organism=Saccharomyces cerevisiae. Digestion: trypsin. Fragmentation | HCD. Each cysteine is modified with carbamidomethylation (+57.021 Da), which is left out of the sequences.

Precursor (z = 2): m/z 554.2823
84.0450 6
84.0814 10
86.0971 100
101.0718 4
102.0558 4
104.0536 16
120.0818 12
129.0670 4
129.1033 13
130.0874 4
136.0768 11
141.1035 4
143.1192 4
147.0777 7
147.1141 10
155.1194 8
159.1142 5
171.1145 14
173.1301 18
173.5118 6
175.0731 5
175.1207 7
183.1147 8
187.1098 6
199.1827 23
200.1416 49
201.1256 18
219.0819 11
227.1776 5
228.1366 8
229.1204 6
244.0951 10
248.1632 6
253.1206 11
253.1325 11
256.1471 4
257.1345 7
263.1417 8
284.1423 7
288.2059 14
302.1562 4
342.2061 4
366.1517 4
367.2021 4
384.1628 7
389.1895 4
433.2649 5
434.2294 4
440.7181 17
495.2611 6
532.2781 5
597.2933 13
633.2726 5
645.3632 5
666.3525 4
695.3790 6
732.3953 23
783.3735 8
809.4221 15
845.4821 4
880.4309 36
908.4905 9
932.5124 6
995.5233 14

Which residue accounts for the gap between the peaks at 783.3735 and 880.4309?
gap=97.0574; residue=proline (P); residue mass=97.0528

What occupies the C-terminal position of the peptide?
K, lysine.

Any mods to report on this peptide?
No, none.

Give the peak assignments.
84.0450: imm. E-H2O, 84.0814: imm. K-NH3, 86.0971: imm. L/I, 102.0558: imm. E, 129.1033: y_1-H2O, 130.0874: y_1-NH3, 136.0768: imm. Y, 147.1141: y_1, 200.1416: a_2, 228.1366: b_2, 248.1632: y_2, 434.2294: y_4, 440.7181: y_7++, 597.2933: y_5, 633.2726: int. PWYGE, 783.3735: y_6, 880.4309: y_7

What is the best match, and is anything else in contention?
NIPWYGETK (very high)

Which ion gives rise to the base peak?
The peak at m/z 86.0971 is imm. L/I: the immonium ion of leucine or isoleucine.

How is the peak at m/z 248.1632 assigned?
That's y_2 at m/z 248.1632, in other words the last 2 residues (TK), charge 1+.

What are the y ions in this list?
y1, y2, y4, y5, y6 and y7.